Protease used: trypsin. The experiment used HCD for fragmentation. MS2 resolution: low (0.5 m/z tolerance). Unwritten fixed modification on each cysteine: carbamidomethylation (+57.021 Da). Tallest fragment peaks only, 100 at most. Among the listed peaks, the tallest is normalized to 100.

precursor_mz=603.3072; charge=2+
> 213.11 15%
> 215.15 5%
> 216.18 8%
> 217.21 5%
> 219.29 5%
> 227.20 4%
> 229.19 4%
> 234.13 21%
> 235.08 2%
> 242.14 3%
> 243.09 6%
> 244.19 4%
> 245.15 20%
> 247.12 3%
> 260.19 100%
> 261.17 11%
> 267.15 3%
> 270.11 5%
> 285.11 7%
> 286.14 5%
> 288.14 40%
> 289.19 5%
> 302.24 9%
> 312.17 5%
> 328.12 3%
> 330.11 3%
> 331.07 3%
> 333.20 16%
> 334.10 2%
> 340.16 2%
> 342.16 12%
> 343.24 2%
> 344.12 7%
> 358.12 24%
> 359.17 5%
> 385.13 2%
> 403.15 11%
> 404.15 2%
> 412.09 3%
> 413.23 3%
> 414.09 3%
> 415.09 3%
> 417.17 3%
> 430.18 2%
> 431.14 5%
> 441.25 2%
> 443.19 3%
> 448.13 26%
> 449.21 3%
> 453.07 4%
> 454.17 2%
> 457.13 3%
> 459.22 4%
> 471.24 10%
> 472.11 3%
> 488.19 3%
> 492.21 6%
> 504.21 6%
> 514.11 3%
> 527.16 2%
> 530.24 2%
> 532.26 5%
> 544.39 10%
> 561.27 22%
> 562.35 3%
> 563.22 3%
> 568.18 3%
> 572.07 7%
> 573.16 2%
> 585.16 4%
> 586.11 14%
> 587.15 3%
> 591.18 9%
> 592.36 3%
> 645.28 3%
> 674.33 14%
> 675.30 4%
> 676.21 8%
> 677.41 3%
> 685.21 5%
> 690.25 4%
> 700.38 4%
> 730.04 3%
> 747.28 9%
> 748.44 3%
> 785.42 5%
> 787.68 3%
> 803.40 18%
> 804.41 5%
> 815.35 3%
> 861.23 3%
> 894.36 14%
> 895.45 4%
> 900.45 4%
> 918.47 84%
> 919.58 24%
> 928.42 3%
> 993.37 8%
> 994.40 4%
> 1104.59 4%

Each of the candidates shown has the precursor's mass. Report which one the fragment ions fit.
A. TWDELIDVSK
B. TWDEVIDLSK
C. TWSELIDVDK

Choice A, TWDELIDVSK. Matched b and y fragment ions: 12 for A, 8 for B and 5 for C.

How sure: 99%
Peak annotations: y2 at 234.13, a2 at 260.19, b2-H2O at 270.11, b2 at 288.14, y3 at 333.20, b3-H2O at 385.13, b3 at 403.15, b3 13C at 404.15, y4-H2O at 430.18, y4 at 448.13, y4 13C at 449.21, a4 at 504.21, b4-H2O at 514.11, b4 at 532.26, y5 at 561.27, y5 13C at 562.35, b5 at 645.28, y6 at 674.33, y6 13C at 675.30, y7-H2O at 785.42, y7 at 803.40, y7 13C at 804.41, y8-H2O at 900.45, y8 at 918.47, y8 13C at 919.58, y9 at 1104.59